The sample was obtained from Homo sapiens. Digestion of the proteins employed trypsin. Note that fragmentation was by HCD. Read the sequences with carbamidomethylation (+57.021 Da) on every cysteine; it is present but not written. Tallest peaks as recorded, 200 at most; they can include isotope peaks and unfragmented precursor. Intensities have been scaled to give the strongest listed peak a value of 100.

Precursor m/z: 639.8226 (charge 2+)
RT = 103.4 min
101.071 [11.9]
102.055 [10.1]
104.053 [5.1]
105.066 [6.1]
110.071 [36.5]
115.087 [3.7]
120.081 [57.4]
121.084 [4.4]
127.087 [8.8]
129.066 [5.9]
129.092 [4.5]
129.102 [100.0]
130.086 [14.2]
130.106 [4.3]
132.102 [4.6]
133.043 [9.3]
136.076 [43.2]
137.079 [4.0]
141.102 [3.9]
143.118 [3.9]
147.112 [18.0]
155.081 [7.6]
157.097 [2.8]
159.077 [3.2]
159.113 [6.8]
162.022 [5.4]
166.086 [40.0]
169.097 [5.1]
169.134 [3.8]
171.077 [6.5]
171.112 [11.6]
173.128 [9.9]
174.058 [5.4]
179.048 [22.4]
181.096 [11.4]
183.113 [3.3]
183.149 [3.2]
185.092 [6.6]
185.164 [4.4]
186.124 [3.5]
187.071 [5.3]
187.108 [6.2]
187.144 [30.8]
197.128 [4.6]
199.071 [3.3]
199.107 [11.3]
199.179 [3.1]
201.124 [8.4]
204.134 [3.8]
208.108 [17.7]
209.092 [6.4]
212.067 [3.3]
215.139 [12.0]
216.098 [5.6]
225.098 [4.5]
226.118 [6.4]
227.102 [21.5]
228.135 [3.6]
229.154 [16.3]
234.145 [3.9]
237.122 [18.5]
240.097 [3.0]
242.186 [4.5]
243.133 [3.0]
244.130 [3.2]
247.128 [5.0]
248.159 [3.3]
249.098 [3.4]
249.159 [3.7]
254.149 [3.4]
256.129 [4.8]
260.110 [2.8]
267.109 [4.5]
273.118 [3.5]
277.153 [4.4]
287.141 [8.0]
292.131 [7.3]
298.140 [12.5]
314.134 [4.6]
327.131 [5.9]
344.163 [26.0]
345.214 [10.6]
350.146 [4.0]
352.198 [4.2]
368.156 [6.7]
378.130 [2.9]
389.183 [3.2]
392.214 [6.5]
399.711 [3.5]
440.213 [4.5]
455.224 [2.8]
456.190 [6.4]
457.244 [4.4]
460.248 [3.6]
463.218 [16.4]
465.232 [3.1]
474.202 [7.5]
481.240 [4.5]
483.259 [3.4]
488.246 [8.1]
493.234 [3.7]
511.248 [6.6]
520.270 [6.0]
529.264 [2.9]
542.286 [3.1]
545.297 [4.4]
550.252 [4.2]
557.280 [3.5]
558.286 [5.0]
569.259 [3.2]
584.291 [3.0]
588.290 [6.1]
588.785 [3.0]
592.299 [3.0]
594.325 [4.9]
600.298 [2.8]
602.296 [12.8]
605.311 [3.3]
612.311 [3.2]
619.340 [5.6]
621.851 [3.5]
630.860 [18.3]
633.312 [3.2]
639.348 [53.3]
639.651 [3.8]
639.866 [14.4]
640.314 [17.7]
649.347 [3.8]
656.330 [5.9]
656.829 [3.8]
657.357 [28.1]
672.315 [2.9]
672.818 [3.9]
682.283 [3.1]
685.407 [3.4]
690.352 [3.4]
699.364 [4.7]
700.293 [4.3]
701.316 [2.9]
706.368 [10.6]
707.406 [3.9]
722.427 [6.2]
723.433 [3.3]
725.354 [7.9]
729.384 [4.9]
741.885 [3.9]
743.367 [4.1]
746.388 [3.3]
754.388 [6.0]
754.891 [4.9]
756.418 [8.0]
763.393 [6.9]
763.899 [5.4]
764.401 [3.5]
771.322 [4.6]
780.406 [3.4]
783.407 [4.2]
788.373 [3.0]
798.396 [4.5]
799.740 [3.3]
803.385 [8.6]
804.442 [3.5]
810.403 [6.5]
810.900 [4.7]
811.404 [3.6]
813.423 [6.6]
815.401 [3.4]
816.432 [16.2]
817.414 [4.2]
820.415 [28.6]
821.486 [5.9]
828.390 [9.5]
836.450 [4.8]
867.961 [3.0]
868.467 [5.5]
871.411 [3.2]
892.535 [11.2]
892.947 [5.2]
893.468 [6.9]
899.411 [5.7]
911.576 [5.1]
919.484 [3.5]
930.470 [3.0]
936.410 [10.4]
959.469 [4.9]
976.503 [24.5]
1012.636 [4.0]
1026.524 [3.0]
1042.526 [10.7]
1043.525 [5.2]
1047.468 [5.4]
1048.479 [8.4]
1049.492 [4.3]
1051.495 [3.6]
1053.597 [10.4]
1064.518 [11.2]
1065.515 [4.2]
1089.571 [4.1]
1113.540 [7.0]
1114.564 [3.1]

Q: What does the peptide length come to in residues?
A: Length: 12 residues.

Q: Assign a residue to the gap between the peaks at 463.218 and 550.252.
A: Difference 87.034, in line with serine (S) (residue mass 87.032).

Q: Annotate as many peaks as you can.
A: 166.09 [y1 +F]; 237.12 [y2 +A]; 463.22 [y4 +PE]; 550.25 [y5 +S]; 936.41 [y9]; 1064.52 [y10 +K]; 215.14 [b2 +TL]; 729.38 [b7]; 816.43 [b8 +S]; 457.24 [b9²⁺ +P]; 1042.53 [b10 +E]; 1113.54 [b11 +A]; 557.28 [b11²⁺]; 1047.47 [y10-NH3]; 197.13 [b2-H2O]; 399.71 [b8-H2O²⁺]; 187.14 [a2]; 256.13 [int(PGT)]; 298.14 [int(PEA)]; 314.13 [int(SPE)]; 474.20 [int(PGTMS)]; 102.06 [imm. E]; 104.05 [imm. M]; 120.08 [imm. F]; 121.08 [imm. F 13C]; 1043.53 [b10 13C]; 1065.52 [y10 13C]

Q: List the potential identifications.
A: TLKPGTMSPEAF
Confidence: very high, 99%

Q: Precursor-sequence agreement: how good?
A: The theoretical m/z is 639.8236, which gives an error of -1.5 ppm.

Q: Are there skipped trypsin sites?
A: Zero missed sites.